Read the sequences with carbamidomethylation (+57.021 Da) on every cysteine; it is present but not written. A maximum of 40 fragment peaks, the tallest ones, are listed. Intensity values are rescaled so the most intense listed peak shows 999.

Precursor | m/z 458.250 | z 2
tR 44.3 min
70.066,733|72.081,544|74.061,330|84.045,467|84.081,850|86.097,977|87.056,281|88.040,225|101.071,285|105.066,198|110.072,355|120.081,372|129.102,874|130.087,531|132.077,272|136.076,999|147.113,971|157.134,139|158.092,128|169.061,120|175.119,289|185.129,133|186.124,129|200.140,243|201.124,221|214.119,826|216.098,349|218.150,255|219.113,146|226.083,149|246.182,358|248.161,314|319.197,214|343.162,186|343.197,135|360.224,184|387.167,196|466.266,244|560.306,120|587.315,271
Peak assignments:
| m/z | ion |
|---|---|
| 147.113 | y1+ +K |
| 218.150 | y2+ +A |
| 560.306 | y5+ +NDI |
| 129.102 | y1-H2O+ |
| 130.087 | y1-NH3+ |
| 200.140 | y2-H2O+ |
| 201.124 | y2-NH3+ |
| 226.083 | b2-NH3+ |
| 87.056 | a1+ |
| 343.162 | int(LND) |
| 84.045 | Imm-Q-NH3 |
| 84.081 | Imm-K-NH3 |
| 86.097 | Imm-L/I |
| 88.040 | Imm-D |
| 101.071 | Imm-Q |
Putative peptide: NQLNDIAK [0.90]
Modified residues: none; Calculated mass: 914.4821 Da; Observed mass: 914.485 Da; Order taken from the database: N1-L3, N4-I6

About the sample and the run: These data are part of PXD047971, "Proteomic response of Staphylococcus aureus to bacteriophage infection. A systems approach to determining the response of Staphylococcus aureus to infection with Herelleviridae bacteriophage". The sample is from Staphylococcus aureus. Sample details: strain: SA191REV (sequence type 239); material: cells; medium: LB. Enzyme used for proteolysis: trypsin. The instrument used was Q Exactive HF.